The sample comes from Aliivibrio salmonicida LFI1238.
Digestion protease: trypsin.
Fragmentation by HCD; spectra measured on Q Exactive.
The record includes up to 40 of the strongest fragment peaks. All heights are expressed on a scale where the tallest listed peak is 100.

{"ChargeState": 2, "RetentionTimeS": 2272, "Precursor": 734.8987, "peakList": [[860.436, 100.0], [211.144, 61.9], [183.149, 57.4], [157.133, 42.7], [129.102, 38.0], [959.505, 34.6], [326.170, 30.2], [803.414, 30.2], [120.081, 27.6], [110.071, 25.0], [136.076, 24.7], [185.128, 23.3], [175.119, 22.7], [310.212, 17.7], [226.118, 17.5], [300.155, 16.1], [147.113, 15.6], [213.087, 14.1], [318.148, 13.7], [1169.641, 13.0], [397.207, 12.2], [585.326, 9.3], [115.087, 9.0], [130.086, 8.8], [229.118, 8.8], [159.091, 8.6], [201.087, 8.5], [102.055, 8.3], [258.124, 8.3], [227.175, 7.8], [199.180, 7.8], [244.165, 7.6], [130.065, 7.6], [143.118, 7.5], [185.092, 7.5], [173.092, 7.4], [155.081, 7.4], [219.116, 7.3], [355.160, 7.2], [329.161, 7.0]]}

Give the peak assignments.
175.119 y1 +R | 803.414 y7 | 860.436 y8 +G | 959.505 y9 +V | 1169.641 y11 +PL | 585.326 y11^2+ | 185.128 b2 +AI | 300.155 b3 +D | 397.207 b4 +P | 157.133 a2 | 155.081 internal-GP | 183.149 internal-PL-CO | 185.092 internal-DP-CO | 211.144 internal-PL | 213.087 internal-DP | 226.118 internal-PQ | 229.118 internal-ID | 310.212 internal-PLV | 326.170 internal-IDP | 120.081 imm. F

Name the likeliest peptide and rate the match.
AIDPLVGPQAFQGR
Estimated probability: 99%

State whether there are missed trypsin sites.
There are none.

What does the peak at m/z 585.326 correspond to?
What appears at m/z 585.326 is y11^2+, namely the last 11 residues (PLVGPQAFQGR), charge 2+.